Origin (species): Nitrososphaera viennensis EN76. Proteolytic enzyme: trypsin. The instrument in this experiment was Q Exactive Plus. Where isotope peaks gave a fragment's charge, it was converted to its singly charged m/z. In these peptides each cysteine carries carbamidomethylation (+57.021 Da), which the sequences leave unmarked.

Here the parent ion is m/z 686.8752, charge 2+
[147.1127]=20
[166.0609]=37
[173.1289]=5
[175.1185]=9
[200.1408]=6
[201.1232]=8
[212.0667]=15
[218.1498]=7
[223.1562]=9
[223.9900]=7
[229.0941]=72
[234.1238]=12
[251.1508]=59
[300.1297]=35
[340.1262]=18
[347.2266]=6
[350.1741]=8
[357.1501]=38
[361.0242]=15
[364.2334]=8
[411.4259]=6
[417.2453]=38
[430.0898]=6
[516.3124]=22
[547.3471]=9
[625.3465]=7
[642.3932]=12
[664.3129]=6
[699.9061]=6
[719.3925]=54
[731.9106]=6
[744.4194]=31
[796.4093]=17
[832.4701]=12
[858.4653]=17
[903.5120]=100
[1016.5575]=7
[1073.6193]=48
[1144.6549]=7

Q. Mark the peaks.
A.
903.51 → y9
229.09 → b2
719.39 → y7
1073.62 → y11
357.15 → b4
300.13 → b3
147.11 → y1
340.13 → b4-NH3
212.07 → b2-NH3
832.47 → y8
547.35 → y5
201.12 → TV internal
1144.65 → y12
347.23 → y3
173.13 → TV-CO internal

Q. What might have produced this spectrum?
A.
1. NNAGIAIGDTVTVK (0.99)

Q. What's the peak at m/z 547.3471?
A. The signal at m/z 547.3471 corresponds to y5, namely the last 5 residues (TVTVK), charge 1+.

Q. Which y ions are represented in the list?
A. y1, y3, y5, y7, y8, y9, y11 and y12.

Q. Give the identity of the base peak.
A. The peak at m/z 903.5120 belongs to y9, i.e. the last 9 residues (AIGDTVTVK), charge 1+.

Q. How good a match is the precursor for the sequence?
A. The calculated m/z equals 686.8752; accordingly, the error equals 0.0 ppm.